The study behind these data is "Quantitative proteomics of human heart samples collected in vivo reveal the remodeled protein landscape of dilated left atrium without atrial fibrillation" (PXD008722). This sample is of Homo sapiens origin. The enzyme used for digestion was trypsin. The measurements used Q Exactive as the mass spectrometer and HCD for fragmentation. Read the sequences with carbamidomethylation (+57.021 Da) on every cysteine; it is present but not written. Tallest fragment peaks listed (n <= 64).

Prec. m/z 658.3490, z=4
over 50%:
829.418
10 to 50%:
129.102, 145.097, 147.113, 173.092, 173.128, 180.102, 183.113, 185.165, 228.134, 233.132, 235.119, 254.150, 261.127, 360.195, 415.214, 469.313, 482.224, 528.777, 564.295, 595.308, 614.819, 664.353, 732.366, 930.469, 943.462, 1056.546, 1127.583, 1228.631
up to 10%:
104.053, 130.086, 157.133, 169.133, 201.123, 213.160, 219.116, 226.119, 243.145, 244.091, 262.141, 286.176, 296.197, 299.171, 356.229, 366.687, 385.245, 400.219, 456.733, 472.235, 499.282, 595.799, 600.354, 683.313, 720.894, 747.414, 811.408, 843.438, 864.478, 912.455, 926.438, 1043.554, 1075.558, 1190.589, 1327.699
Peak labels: y1 147.113; y2 262.141; y4 482.224; y5 595.308; y6 732.366; y6²⁺ 366.687; y7 829.418; y7²⁺ 415.214; y8 943.462; y8²⁺ 472.235; y9 1056.546; y9²⁺ 528.777; y10 1127.583; y10²⁺ 564.295; y11 1228.631; y11²⁺ 614.819; y12 1327.699; y12²⁺ 664.353; y13²⁺ 720.894; b2 228.134; b3 356.229; b4 469.313; b5 600.354; b7 843.438; b8 930.469; b9 1043.554; b10 1190.589; b10²⁺ 595.799; y1-H2O 129.102; y1-NH3 130.086; y7-H2O 811.408; y8-NH3 926.438; b8-H2O 912.455; b8-H2O²⁺ 456.733; internal TA-CO 145.097; internal TA 173.092; internal SL-CO 173.128; internal SL-H2O 183.113; internal LV-CO 185.165; internal SL 201.123; internal LV 213.160; internal LM(ox)-CO 233.132; internal PH 235.119; internal NK 243.145; internal NE 244.091; internal LM(ox) 261.127; internal TAL 286.176; internal ALN 299.171; internal M(ox)LV 360.195; internal LVTA 385.245; internal TALN 400.219; internal PHIGYD 683.313; Imm-M 104.053
Leading candidate: INKLMNESLM(ox)LVTALNPHIGYDK (0.99)
Calculated mass: 2629.3608 Da
Precursor error: +2.3 ppm
Intensity explained: 90%
Bond coverage: 19 of 22
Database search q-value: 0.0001
Species: Homo sapiens
Residues whose order the peaks leave open: I1-N2, N6-E7, G20-Y21